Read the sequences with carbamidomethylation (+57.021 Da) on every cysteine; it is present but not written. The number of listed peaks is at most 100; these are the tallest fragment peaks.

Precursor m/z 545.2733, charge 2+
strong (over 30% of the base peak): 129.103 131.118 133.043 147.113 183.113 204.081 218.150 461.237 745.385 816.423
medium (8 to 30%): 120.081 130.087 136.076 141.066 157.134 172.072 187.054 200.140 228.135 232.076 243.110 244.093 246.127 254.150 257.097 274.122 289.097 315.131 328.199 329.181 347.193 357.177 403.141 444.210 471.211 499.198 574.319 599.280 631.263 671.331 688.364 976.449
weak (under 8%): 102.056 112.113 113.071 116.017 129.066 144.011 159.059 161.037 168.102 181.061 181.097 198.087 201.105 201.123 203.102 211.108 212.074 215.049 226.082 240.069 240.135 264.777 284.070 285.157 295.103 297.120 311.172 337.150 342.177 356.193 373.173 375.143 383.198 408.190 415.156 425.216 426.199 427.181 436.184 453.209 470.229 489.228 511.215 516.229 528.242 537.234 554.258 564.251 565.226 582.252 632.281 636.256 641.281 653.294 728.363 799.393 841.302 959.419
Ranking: {"ICAGNINEAK": "99%"}
Molecular formula: C44H76N14O16S
Matched intensity: 65%
Observed mass: 1088.532 Da
Order not shown by the fragments: none
Labelled peaks:
y1 147.113
y2 218.150
y3 347.193
y4 461.237
y5 574.319
y6 688.364
y7 745.385
y8 816.423
y9 976.449
b2 274.122
b5 516.229
y1-H2O 129.103
y1-NH3 130.087
y2-H2O 200.140
y2-NH3 201.123
y3-H2O 329.181
y4-NH3 444.210
y6-NH3 671.331
y7-NH3 728.363
y8-NH3 799.393
y9-NH3 959.419
b5-NH3 499.198
a2 246.127
int AG 129.066
int GN 172.072
int CA-CO 204.081
int NE-H2O 226.082
int NI 228.135
int CA 232.076
int AGN 243.110
int NE 244.093
int GNI 285.157
int CAG 289.097
int NEA-H2O 297.120
int NEA 315.131
int NIN 342.177
int AGNI 356.193
int INE 357.177
int CAGN 403.141
immonium E 102.056
immonium C(cam) 133.043

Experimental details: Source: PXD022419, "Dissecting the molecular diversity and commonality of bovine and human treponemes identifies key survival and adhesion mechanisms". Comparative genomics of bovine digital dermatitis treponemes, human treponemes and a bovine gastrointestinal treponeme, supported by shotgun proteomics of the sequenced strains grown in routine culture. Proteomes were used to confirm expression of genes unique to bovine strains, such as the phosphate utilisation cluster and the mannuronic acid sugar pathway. Recorded for this sample: material: cell pellet. Digestion enzyme: trypsin. Instrument of acquisition: Q Exactive.